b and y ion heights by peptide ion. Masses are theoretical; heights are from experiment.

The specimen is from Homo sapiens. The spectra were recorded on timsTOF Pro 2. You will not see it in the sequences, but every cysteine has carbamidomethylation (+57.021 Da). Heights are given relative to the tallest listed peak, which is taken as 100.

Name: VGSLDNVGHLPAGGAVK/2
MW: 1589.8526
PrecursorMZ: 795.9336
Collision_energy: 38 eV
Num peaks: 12
317.218 64 y3
472.240 59 b5
586.283 72 b6
599.351 41 y7
685.352 56 b7
712.435 35 y8
849.494 8 y9
879.432 12 b9
906.516 100 y10
992.516 56 b10
1234.654 46 y13
1444.754 46 b16

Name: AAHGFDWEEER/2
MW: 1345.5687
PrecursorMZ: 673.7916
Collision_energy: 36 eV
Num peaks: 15
280.140 58 b3
304.162 41 y2
337.162 98 b4
484.230 96 b5
562.247 76 y4
599.257 35 b6
748.326 100 y5
785.337 21 b7
863.353 33 y6
914.379 31 b8
1010.421 55 y7
1043.422 38 b9
1067.443 48 y8
1204.502 39 y9
1275.539 22 y10

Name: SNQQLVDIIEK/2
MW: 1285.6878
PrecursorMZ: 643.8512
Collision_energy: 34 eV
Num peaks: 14
276.155 44 y2
330.141 47 b3
389.239 9 y3
458.199 67 b4
502.324 38 y4
571.283 37 b5
617.350 60 y5
670.352 23 b6
716.419 100 y6
785.379 3 b7
829.503 81 y7
957.562 34 y8
1085.620 26 y9
1140.589 5 b10

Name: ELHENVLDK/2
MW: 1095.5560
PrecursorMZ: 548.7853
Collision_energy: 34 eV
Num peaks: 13
262.140 67 y2
375.224 31 y3
380.193 56 b3
474.292 35 y4
509.235 100 b4
588.335 47 y5
623.278 75 b5
717.378 69 y6
722.347 68 b6
835.431 12 b7
854.437 28 y7
950.458 12 b8
967.521 31 y8

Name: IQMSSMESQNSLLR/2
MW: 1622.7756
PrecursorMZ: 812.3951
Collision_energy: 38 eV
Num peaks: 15
242.150 100 b2
288.203 75 y2
373.190 44 b3
401.287 16 y3
460.222 60 b4
488.319 52 y4
602.362 28 y5
678.295 41 b6
730.421 43 y6
817.453 46 y7
946.495 59 y8
1077.536 8 y9
1164.568 33 y10
1251.600 82 y11
1382.640 44 y12

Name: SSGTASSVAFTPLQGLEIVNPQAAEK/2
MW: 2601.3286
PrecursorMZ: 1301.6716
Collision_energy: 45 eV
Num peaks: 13
491.210 100 b6
643.341 47 y6
677.310 82 b8
748.347 95 b9
757.384 83 y7
856.452 95 y8
895.416 92 b10
969.536 55 y9
996.463 82 b11
1334.659 50 b14
1396.743 50 y13
1606.880 36 y15
1633.807 30 b17

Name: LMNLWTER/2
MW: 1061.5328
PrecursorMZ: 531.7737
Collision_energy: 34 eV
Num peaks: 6
359.175 34 b3
405.209 38 y3
591.289 38 y4
704.373 22 y5
818.416 100 y6
949.456 36 y7

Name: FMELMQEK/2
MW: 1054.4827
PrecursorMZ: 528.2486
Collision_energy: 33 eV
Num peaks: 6
276.155 90 y2
404.214 46 y3
535.254 9 y4
648.339 76 y5
777.381 100 y6
908.422 8 y7

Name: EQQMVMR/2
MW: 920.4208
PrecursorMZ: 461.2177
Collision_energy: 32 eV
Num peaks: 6
306.159 100 y2
405.228 70 y3
536.268 58 y4
664.327 85 y5
747.316 60 b6
792.385 48 y6

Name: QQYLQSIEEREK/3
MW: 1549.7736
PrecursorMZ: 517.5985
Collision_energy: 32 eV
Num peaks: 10
420.188 58 b3
432.257 45 y3
445.733 46 y7 2+
561.299 40 y4
661.330 73 b5
690.342 100 y5
803.426 48 y6
890.458 43 y7
1018.516 47 y8
1131.600 28 y9

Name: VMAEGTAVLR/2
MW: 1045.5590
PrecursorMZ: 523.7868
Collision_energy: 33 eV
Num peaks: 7
288.203 42 y2
458.309 10 y4
559.356 19 y5
616.378 58 y6
745.420 77 y7
816.457 100 y8
947.498 13 y9

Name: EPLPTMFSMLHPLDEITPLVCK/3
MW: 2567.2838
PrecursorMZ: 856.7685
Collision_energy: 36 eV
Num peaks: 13
307.143 100 y2
616.349 23 y5
711.376 59 y12 2+
717.396 46 y6
830.480 28 y7
876.955 92 y15 2+
903.428 64 b8
950.489 78 y16 2+
1016.009 67 y17 2+
1066.533 77 y18 2+
1115.059 62 y19 2+
1284.612 62 b11
1284.687 55 y11